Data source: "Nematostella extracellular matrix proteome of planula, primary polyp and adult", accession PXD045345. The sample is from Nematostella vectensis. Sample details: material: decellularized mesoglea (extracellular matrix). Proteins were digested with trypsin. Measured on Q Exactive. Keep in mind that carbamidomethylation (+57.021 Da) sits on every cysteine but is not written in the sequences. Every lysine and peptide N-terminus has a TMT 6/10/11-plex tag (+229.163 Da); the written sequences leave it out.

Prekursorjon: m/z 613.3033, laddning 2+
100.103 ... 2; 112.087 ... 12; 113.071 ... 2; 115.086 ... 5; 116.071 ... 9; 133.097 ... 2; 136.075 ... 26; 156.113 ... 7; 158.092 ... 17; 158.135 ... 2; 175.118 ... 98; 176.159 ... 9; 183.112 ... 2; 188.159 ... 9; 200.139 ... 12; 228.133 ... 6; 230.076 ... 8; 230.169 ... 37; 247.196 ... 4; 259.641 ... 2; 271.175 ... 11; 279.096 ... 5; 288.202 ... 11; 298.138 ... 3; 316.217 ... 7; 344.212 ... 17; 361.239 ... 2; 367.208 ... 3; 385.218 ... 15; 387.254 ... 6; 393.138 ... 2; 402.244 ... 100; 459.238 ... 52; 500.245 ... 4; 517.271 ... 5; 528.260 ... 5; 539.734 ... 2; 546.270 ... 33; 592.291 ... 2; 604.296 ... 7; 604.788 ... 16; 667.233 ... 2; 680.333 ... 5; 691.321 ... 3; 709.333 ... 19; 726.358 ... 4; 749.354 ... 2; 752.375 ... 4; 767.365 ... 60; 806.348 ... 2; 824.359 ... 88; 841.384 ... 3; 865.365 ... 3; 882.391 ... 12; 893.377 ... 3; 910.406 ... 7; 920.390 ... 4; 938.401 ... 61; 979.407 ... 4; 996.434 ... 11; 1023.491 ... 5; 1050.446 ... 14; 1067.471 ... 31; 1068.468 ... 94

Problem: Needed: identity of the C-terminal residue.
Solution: Arginine [R].

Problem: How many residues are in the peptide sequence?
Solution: The peptide is 8 residues long.

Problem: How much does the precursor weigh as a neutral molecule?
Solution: 1224.592 Da [(m/z − 1.00728) × 2].

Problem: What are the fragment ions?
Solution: y3 (402.24), y1 (175.12), b5 (824.36), b6 (938.40), y6 (767.37), b2 (459.24), tag ion (230.17), b3 (546.27), Imm-Y (136.08), b4 (709.33), y1-NH3 (158.09), b1 (344.21), p-NH3++ (604.79), y3-NH3 (385.22), int. NI-CO (200.14), y7 (882.39), Imm-R-NH3 (112.09), y2 (288.20), y2-NH3 (271.18), int. DN (230.08), p-H2O++ (604.30), a1 (316.22), a6 (910.41), int. NI (228.13), y5 (680.33), y4 (517.27), int. YD (279.10), b3-H2O (528.26), b6-H2O (920.39), y4-NH3 (500.25), b4-H2O (691.32), y7-NH3 (865.37), int. YDN (393.14), b5-H2O (806.35), y6-H2O (749.35)

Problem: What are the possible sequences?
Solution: NDSYDNIR [almost certain]

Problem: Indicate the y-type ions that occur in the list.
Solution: y1, y2, y3, y4, y5, y6 and y7.